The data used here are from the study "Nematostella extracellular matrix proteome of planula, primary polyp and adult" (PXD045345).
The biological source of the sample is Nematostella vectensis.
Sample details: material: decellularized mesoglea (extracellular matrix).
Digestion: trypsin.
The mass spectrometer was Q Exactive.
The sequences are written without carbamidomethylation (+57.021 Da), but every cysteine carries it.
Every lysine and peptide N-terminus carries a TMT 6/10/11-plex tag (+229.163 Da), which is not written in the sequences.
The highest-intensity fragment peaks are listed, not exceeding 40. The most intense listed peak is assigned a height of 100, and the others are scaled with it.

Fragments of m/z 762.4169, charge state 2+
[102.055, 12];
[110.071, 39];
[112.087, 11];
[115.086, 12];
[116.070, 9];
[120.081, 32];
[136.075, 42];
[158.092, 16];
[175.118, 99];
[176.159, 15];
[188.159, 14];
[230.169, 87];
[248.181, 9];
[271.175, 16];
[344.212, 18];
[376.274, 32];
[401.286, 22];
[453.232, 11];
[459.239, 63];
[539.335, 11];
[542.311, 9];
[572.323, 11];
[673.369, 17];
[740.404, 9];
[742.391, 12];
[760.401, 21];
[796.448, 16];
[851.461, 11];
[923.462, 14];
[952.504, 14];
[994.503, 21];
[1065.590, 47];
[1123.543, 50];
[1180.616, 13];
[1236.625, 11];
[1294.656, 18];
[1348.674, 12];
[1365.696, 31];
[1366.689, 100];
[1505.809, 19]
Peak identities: 175.118 y1 +R | 401.286 y3 +IL | 851.461 y7 | 952.504 y8 +T | 1065.590 y9 +L | 1180.616 y10 +D | 344.212 b1 +N | 459.239 b2 +D | 572.323 b3 +L | 673.369 b4 +T | 760.401 b5 +S | 923.462 b6 +Y | 994.503 b7 +A | 1123.543 b8 +E | 1236.625 b9 +I | 158.092 y1-NH3 | 271.175 y2-NH3 | 742.391 b5-H2O | 102.055 imm. E | 112.087 imm. R-NH3 | 136.075 imm. Y | 230.169 whole tag
Shortlist:
- NDLTSYAEILR [99%]
Precursor mass error: -0.1 ppm
Explained intensity: 61%
Bond coverage: 10 of 10
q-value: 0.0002
Protein's organism: Nematostella vectensis
Residues the ladder does not order: none